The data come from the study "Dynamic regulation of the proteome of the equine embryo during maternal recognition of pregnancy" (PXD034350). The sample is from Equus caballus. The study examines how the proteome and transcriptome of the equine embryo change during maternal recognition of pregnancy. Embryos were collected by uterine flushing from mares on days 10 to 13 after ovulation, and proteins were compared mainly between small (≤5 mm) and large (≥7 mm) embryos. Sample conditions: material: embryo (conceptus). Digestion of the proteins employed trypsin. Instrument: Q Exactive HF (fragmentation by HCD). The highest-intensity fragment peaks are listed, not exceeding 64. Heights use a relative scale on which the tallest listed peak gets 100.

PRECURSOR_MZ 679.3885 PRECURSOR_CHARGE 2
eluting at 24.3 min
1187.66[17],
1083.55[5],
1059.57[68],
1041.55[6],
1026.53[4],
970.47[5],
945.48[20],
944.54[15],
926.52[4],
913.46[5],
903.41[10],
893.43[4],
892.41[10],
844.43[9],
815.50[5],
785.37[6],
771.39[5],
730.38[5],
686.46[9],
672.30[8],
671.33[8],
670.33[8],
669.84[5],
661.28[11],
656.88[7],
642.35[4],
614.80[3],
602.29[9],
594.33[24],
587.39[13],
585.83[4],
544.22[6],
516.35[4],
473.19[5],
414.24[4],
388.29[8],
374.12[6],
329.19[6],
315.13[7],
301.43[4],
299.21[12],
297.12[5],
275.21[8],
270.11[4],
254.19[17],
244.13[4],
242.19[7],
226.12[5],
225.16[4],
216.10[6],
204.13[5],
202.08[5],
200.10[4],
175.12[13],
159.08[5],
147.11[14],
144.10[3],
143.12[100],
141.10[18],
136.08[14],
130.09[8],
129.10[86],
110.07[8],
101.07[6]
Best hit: (+57.02)-LKDEEVAQLKK
Probability: 0.85
Mods: carbamidomethylation on the N-terminus; Molecular formula: C59H104N16O20; Cleavages seen: 10 of 10; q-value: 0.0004; Protein match: L-lactate dehydrogenase (LDHB, A0A3Q2LJK9); Species: Equus caballus
Assigned peaks:
m/z 101.07: imm. Q
m/z 129.10: y1-H2O
m/z 130.09: y1-NH3
m/z 143.12: a1
m/z 147.11: y1
m/z 200.10: internal-AQ
m/z 242.19: internal-LK
m/z 244.13: internal-KD
m/z 275.21: y2
m/z 299.21: b2
m/z 374.12: internal-DEE
m/z 388.29: y3
m/z 414.24: b3
m/z 473.19: internal-DEEV
m/z 516.35: y4
m/z 585.83: y10-NH3^2
m/z 587.39: y5
m/z 594.33: y10^2
m/z 686.46: y6
m/z 771.39: b6
m/z 815.50: y7
m/z 926.52: y8-H2O
m/z 944.54: y8
m/z 970.47: b8
m/z 1041.55: y9-H2O
m/z 1059.57: y9
m/z 1187.66: y10